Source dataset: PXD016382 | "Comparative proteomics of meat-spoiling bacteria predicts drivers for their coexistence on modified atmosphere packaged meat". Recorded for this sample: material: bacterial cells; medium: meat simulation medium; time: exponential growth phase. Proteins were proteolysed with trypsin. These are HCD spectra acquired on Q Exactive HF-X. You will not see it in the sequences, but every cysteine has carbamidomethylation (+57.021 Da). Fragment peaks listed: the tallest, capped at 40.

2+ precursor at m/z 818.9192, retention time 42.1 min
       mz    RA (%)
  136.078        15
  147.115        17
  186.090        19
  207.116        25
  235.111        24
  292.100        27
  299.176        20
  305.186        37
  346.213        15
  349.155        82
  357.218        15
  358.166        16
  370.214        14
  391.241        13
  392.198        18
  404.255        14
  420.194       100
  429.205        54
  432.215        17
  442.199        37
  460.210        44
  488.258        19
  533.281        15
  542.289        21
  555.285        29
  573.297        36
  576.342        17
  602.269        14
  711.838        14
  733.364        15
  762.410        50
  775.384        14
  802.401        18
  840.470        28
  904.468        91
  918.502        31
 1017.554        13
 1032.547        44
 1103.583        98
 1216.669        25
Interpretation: SGM(ox)LSQIPLGAM(ox)GNTK, fairly confident, 90%
Modifications: oxidation on M3 and oxidation on M12
Elemental formula: C67H117N19O24S2
Calculated mass: 1635.7960 Da
Explained intensity: 17%
Cleavages seen: 4 of 15
Fragment assignments:
147.115 y1
904.468 y9
1017.554 y10
292.100 b3
733.364 b7
840.470 y9-CH4SO
602.269 b6-H2O
Likely co-fragmented peptide: AYNAIANGVGETAVSAK (2+), giving b2 235.111, y3 305.186, b3 349.155, y4 404.255, b4 420.194, b5 533.281, y6 576.342, y8 762.410, b8 775.384, y10 918.502, y11 1032.547, y12 1103.583, y13 1216.669